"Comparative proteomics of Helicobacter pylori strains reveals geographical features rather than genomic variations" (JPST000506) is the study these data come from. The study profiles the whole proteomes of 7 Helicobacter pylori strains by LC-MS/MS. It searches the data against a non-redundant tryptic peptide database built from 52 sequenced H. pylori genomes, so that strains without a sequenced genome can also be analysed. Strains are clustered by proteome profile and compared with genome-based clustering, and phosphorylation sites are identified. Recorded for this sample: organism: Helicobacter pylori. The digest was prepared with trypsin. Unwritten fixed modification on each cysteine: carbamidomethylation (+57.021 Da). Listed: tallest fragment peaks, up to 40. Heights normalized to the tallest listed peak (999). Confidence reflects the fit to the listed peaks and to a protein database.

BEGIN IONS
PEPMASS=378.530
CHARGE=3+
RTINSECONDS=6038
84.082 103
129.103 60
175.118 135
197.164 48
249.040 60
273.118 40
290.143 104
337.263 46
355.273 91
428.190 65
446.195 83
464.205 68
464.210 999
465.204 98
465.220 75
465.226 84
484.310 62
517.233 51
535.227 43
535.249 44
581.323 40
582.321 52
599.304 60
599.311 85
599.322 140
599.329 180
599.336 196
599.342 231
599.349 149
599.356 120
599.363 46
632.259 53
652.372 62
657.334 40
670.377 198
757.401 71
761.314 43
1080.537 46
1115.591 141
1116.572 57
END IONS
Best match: KLLEDASSDR (confidence 0.99)
Mods: none
Monoisotopic mass: 1132.5724 Da
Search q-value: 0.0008
Source protein: ATP synthase epsilon chain (atpC, P56084)
Protein positions: 101-110
Residues the ladder does not order: K1-L3
Marked peaks: y1 at 175.12, y2-NH3 at 273.12, y2 at 290.14, b3-H2O at 337.26, b3 at 355.27, y4-H2O at 446.20, y4 at 464.21, b4 at 484.31, y5-H2O at 517.23, y5 at 535.25, b5-H2O at 581.32, b5-NH3 at 582.32, b5 at 599.34, y6-H2O at 632.26, b6-H2O at 652.37, b6 at 670.38, b7 at 757.40, y7-H2O at 761.31